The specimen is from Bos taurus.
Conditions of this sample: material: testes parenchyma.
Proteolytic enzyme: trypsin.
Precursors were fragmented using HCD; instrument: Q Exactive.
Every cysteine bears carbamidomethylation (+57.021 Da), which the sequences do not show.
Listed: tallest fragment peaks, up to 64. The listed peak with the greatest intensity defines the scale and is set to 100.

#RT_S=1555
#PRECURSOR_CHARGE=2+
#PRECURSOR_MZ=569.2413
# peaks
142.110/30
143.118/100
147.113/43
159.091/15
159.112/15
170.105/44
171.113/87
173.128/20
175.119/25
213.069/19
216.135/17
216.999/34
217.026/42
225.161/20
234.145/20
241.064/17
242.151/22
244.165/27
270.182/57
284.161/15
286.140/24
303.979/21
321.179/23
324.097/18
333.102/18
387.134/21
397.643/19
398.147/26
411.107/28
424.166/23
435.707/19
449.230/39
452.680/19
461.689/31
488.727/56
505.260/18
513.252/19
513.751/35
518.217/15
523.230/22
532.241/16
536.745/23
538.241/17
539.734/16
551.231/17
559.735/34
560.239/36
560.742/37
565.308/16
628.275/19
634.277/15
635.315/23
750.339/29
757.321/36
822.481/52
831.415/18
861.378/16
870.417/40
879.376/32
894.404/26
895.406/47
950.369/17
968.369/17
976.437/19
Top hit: CPEDWGASSK selected as M+1
Conf.: 99%
Modifications: only the fixed ones | Monoisotopic mass: 1135.4604 Da | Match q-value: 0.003 | Neutral mass: 1136.468 Da (M+1 peak) | Residues the ladder does not order: G6-A7
Interpreted peaks: 147.113 = y1, 159.091 = immonium W, 216.135 = y2-H2O, 234.145 = y2, 321.179 = y3, 387.134 = b3, 449.230 = y5, 488.727 = y9²⁺, 559.735 = p-H2O²⁺, 560.239 = p-H2O²⁺ M+1, 560.742 = p-H2O²⁺ M+2, 635.315 = y6, 750.339 = y7, 861.378 = y8-H2O, 879.376 = y8, 976.437 = y9